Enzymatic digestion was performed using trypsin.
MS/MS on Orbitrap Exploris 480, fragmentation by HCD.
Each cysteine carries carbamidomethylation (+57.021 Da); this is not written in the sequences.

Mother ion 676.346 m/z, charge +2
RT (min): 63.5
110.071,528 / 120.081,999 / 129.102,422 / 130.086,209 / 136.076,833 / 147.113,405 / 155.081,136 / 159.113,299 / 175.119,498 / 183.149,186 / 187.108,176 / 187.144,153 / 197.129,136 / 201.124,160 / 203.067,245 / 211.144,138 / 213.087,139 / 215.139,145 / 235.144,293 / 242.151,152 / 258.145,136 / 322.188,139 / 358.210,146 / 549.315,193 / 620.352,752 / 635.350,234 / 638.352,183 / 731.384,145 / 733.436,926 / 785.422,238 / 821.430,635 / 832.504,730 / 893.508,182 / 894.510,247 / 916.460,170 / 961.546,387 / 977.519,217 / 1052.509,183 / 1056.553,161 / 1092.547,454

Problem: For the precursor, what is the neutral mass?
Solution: 1350.677 Da, the result of (m/z minus 1.00728) times 2.

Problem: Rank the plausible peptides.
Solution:
* SDSTEVIAQVFR (0.99)

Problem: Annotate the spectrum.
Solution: immonium F at 120.08; y1 at 175.12; b2 at 203.07; y2 at 322.19; y4 at 549.32; y5 at 620.35; y6 at 733.44; y7 at 832.50; y8 at 961.55

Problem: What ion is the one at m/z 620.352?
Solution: For m/z 620.352, the assignment is y5: the last 5 residues (AQVFR), charge 1+.

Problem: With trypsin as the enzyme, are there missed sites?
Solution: There are none.